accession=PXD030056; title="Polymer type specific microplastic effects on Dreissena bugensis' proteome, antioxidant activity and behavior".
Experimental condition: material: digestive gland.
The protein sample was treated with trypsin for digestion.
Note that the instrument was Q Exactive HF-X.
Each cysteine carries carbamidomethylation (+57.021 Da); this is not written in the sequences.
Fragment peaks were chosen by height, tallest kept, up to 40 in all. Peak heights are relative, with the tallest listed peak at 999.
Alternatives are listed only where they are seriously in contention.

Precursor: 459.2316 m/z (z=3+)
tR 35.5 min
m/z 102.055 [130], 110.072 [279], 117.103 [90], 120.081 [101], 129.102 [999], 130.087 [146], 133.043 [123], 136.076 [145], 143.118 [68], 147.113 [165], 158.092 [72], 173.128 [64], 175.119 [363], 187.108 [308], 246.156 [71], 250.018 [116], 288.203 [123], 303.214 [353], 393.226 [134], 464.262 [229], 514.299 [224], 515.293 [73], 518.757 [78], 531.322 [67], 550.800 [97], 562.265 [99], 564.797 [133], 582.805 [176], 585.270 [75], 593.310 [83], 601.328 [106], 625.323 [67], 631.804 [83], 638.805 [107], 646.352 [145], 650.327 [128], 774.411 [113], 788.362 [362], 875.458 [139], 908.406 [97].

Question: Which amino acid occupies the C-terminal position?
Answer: That is arginine (R).

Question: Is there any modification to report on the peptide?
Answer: No, there is none to report.

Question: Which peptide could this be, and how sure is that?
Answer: IGGGSETQDLDKR 99%

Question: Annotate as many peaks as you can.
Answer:
102.055  imm(E)
143.118  a2
158.092  y1-NH3
175.119  y1
303.214  y2
514.299  y4-NH3
531.322  y4
631.804  y12++
646.352  y5
774.411  y6
875.458  y7

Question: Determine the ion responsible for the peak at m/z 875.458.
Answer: The peak at m/z 875.458 is y7: the last 7 residues (TQDLDKR), charge 1+.

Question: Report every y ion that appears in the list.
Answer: y1, y2, y4, y5, y6, y7 and y12.

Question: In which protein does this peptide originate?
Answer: Glutaredoxin domain-containing protein (DPMN_110879, A0A9D4KCV2, Dreissena polymorpha), residues 85 to 97.